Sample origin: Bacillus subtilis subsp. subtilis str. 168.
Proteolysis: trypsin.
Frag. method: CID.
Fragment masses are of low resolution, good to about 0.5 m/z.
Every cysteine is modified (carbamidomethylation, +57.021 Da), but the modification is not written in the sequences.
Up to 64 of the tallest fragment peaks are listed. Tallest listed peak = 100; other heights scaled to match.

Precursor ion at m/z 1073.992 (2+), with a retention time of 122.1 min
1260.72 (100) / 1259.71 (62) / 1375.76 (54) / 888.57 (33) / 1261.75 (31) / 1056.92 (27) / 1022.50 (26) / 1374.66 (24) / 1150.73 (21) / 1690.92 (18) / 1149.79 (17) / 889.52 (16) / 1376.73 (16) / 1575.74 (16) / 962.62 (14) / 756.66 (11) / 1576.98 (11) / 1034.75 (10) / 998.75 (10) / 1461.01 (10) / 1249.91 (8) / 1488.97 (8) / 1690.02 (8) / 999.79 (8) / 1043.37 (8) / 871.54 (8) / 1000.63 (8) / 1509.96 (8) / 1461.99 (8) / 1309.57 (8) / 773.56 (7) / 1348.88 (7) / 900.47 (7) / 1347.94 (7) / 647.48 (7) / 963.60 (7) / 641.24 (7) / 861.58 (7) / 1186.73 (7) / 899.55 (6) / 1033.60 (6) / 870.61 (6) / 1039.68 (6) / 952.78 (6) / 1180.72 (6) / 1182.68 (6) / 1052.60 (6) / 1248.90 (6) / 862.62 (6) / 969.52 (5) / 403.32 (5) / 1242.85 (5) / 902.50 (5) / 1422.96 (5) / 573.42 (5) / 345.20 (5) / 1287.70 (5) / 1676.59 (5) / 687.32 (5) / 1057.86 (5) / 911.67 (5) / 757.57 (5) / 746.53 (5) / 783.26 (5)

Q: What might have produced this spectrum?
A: MNVIDSLDPEATDVEDIDR
Assignment confidence: 0.99

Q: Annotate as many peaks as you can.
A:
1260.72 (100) none / 1259.71 (62) y11 / 1375.76 (54) none / 888.57 (33) b8 / 1261.75 (31) none / 1056.92 (27) none / 1022.50 (26) none / 1374.66 (24) y12 / 1150.73 (21) none / 1690.92 (18) none / 1149.79 (17) none / 889.52 (16) b8 iso1 / 1376.73 (16) none / 1575.74 (16) none / 962.62 (14) y8 / 756.66 (11) none / 1576.98 (11) none / 1034.75 (10) none / 998.75 (10) none / 1461.01 (10) none / 1249.91 (8) none / 1488.97 (8) none / 1690.02 (8) y15 / 999.79 (8) none / 1043.37 (8) none / 871.54 (8) b8-NH3 / 1000.63 (8) none / 1509.96 (8) none / 1461.99 (8) none / 1309.57 (8) none / 773.56 (7) b7 / 1348.88 (7) none / 900.47 (7) none / 1347.94 (7) none / 647.48 (7) y5 / 963.60 (7) y8 iso1 / 641.24 (7) none / 861.58 (7) y7 / 1186.73 (7) none / 899.55 (6) none / 1033.60 (6) y9 / 870.61 (6) b8-H2O / 1039.68 (6) none / 952.78 (6) none / 1180.72 (6) none / 1182.68 (6) none / 1052.60 (6) none / 1248.90 (6) none / 862.62 (6) none / 969.52 (5) none / 403.32 (5) y3 / 1242.85 (5) none / 902.50 (5) none / 1422.96 (5) none / 573.42 (5) b5 / 345.20 (5) b3 / 1287.70 (5) none / 1676.59 (5) none / 687.32 (5) none / 1057.86 (5) none / 911.67 (5) none / 757.57 (5) none / 746.53 (5) y6 / 783.26 (5) none